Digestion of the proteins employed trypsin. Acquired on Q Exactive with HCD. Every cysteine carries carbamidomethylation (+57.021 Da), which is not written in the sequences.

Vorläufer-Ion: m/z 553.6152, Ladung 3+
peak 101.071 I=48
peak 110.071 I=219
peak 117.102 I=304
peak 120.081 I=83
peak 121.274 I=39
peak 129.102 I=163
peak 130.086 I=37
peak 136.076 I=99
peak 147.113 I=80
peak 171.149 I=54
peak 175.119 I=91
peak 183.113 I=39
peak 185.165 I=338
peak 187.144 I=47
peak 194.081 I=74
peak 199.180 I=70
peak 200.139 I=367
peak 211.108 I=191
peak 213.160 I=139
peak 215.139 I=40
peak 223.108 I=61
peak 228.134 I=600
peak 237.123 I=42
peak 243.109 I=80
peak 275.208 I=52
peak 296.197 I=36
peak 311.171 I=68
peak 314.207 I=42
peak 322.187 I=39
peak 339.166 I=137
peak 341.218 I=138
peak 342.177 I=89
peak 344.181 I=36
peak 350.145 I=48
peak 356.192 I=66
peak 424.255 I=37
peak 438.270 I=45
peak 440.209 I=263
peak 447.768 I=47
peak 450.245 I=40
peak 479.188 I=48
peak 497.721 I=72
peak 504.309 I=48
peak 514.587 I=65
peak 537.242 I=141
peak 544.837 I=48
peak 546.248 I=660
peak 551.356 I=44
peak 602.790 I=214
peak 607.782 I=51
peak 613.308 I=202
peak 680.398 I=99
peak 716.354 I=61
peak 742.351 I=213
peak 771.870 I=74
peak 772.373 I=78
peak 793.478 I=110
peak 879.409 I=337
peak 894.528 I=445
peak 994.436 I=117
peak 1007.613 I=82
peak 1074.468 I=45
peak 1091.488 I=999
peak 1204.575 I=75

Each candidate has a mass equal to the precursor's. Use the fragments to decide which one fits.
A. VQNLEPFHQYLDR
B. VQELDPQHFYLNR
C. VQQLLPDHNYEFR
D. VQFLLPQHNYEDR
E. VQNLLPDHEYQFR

E, peptide VQNLLPDHEYQFR.

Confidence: 99%
Peak labels:
175.119 → y1 +R
322.187 → y2 +F
450.245 → y3 +Q
613.308 → y4 +Y
742.351 → y5 +E
879.409 → y6 +H
440.209 → y6(2+)
994.436 → y7 +D
497.721 → y7(2+)
1091.488 → y8 +P
546.248 → y8(2+)
1204.575 → y9 +L
602.790 → y9(2+)
716.354 → y11(2+) +NL
228.134 → b2 +VQ
342.177 → b3 +N
1074.468 → y8-NH3
537.242 → y8-H2O(2+)
771.870 → y12-NH3(2+)
211.108 → b2-NH3
200.139 → a2
243.109 → internal QN
341.218 → internal NLL
350.145 → internal PDH
356.192 → internal QNL
438.270 → internal NLLP
479.188 → internal PDHE
101.071 → imm. Q
110.071 → imm. H
120.081 → imm. F
136.076 → imm. Y
772.373 → y12-NH3(2+) 13C